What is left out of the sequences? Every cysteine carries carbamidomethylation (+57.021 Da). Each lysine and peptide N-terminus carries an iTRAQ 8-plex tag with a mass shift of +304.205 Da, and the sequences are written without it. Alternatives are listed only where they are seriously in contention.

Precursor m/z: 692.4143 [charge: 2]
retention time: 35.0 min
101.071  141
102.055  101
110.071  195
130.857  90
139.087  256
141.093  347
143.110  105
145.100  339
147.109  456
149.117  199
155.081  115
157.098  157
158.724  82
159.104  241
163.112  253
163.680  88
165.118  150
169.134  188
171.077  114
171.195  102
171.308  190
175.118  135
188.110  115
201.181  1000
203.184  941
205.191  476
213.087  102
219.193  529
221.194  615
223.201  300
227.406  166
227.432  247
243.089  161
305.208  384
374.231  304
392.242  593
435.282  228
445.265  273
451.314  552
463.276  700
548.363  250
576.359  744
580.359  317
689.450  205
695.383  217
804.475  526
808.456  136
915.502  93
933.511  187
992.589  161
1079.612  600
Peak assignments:
  451.31 y1
  580.36 y2
  695.38 y3
  808.46 y4
  992.59 y6
  392.24 b1
  463.28 b2
  576.36 b3
  689.45 b4
  804.48 b5
  933.51 b6
  445.27 b2-H2O
  915.50 b6-H2O
  435.28 a2
  548.36 a3
  102.06 immonium E
  305.21 whole tag
Candidate: SALLDEK
Confidence in the match: 0.50
Other candidates: SAILDEK [0.50]
These differ only by I and L, which have the same mass.
Measured neutral mass: 1382.814 Da

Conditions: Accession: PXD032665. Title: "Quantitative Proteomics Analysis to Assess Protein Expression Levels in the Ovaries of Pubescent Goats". The sample material stems from Capra hircus. Conditions of this sample: strain: Anhui white goat; material: ovary; itraq mix: prepubertal and pubertal ovaries. Enzymatic digestion was performed using trypsin. MS/MS acquired on Q Exactive HF.